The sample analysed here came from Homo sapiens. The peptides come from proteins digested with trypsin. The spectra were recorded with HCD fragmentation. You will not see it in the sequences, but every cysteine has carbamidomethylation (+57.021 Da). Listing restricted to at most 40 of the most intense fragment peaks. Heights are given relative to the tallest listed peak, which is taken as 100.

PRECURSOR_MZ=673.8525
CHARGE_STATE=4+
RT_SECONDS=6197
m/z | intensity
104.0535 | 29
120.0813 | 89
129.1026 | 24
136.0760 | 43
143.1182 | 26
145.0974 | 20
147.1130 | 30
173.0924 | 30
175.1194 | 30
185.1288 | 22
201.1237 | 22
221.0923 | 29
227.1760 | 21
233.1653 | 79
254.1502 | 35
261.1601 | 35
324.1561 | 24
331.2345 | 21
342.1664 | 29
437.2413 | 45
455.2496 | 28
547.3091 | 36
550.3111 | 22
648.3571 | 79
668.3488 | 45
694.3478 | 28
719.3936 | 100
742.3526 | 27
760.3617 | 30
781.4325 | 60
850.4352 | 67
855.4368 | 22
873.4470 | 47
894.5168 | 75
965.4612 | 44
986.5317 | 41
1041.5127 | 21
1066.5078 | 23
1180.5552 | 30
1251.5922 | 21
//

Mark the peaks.
imm. M 104.0535
imm. F 120.0813
y1-H2O 129.1026
int(TA-CO) 145.0974
y1 147.1130
int(TA) 173.0924
int(LA) 185.1288
int(IS) 201.1237
int(II) 227.1760
a2 233.1653
b2 261.1601
y3 331.2345
y5 547.3091
y6 648.3571
y7 719.3936
b7-H2O 742.3526
b7 760.3617
y8 850.4352
b8-H2O 855.4368
b8 873.4470
y9 965.4612
b9 986.5317
y10 1066.5078
y11 1180.5552
y12 1251.5922

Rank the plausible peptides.
FISNPNSIILAVTAANTDMATSEALK
Reliability: 0.99

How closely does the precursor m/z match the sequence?
We calculate m/z 673.8520, so the error is +0.7 ppm.